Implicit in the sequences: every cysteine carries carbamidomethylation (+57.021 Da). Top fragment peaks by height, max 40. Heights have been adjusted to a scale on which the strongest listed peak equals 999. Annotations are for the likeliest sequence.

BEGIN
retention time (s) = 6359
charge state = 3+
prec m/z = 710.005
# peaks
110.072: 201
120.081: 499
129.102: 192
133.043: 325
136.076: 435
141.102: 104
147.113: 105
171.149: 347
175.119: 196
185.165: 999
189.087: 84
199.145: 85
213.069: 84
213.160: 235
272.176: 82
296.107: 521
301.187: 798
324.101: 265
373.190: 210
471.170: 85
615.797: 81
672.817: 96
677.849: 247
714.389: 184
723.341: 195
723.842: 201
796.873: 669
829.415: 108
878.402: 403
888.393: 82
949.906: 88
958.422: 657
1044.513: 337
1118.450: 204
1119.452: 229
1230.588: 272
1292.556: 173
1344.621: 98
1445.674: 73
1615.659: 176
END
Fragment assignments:
- 120.081: immonium F
- 129.102: y1-H2O
- 133.043: immonium C(cam)
- 136.076: immonium Y
- 147.113: y1
- 185.165: a2
- 213.160: b2
- 296.107: int CY-CO
- 301.187: y3
- 324.101: int CY
- 373.190: b3
- 471.170: int CYF
- 615.797: y10++
- 672.817: y11++
- 714.389: y6
- 723.341: y12++
- 723.842: y12++ M+1
- 796.873: y13++
- 829.415: y7
- 878.402: y14++
- 949.906: y15-NH3++
- 958.422: y15++
- 1044.513: y9
- 1230.588: y10
- 1344.621: y11
- 1445.674: y12
Best candidate: LVCYFTNWSQDRQEPGK (99%)
Chemical formula: C94H138N26O29S; Theoretical neutral mass: 2126.9844 Da; Explained intensity: 78%; Source protein: Chitinase-3-like protein 2 (CHI3L2, Q15782); Position in protein: 29-45; Organism: Homo sapiens

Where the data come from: The specimen is from Homo sapiens. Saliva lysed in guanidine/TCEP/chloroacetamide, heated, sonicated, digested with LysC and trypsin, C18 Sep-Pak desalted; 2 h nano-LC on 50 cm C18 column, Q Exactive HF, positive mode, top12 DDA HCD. The sample: material: stimulated saliva; extract: LysC and trypsin digest; method: nano-LC C18 reversed phase, Q Exactive HF, top12 DDA HCD. The protein sample was treated with trypsin for digestion. Fragmented using HCD.